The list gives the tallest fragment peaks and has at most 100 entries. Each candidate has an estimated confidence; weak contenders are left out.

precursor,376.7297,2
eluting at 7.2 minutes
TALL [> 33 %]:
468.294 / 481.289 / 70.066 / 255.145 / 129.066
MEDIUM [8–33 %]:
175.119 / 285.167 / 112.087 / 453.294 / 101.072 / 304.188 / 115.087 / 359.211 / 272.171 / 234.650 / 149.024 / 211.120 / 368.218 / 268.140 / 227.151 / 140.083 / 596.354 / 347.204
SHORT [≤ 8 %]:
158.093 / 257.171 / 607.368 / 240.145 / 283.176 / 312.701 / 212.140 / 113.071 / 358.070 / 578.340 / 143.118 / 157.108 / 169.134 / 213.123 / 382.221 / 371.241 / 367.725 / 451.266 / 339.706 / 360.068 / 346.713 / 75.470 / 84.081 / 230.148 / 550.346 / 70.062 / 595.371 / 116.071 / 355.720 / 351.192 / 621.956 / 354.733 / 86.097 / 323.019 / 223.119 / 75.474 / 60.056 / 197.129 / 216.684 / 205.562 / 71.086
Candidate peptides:
* RPAGVPR, probability 0.20
* RPAGPVR, probability 0.15
The order of two neighbouring residues is in doubt.
Observed mass: 751.445 Da
Peak labels, taking the likeliest candidate: {"P immonium": 70.066, "R-NH3 immonium": 112.087, "y1-H2O": 157.108, "y1-NH3": 158.093, "y1": 175.119, "y2-NH3": 255.145, "y2": 272.171, "p-H2O 2+": 367.725, "p-NH3 2+": 368.218, "y3": 371.241, "b4": 382.221, "a5": 453.294, "b5": 481.289, "a6": 550.346, "b6": 578.340, "y6": 596.354}

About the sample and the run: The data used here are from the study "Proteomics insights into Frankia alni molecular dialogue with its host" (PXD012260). The sample material stems from Frankia alni ACN14a. Experimental condition: strain: ACN14a. Cleavage enzyme: trypsin. Acquisition instrument: Q Exactive.